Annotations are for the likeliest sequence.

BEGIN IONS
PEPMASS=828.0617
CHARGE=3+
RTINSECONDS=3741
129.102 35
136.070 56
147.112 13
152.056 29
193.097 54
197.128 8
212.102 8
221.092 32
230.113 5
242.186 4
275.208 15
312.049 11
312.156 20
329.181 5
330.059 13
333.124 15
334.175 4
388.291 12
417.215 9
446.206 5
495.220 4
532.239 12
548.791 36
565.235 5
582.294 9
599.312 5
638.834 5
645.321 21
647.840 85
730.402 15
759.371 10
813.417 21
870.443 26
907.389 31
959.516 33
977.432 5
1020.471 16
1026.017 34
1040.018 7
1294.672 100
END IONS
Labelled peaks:
y(1)-H2O 129.102
y(1) 147.112
a(2) 193.097
b(2) 221.092
internal IK 242.186
y(2) 275.208
internal NSM 333.124
b(3) 334.175
y(3) 388.291
b(4)-H3PO4 417.215
internal LNSM 446.206
b(5)-H3PO4 532.239
y(10)^2 548.791
internal PTHGGD 565.235
y(11)^2 599.312
y(12)-H2O^2 638.834
b(6)-H3PO4 645.321
y(12)^2 647.840
b(7)-H3PO4 759.371
y(15)^2 813.417
y(16)^2 870.443
y(9) 959.516
b(9)-H3PO4 977.432
y(19)-H3PO4^2 1026.017
y(12) 1294.672
ID: GYLT(+79.97)DLNSMIPTHGGDINDIKK
Certainty: 0.99
PTMs: phosphorylation on T4
Chemical formula: C104H169N28O38PS
Theoretical neutral mass: 2481.1611 Da
Error: +0.9 ppm
Matched intensity: 71%
Source protein: Pre-mRNA-processing factor 6 (PRPF6, O94906)
Location: 272-293
Taxon: Homo sapiens

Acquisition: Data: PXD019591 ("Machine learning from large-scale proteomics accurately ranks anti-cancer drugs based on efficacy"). Taxonomy: Homo sapiens. The sample: material: cancer cell line. Digestion protease: trypsin. Spectra from Q Exactive Plus.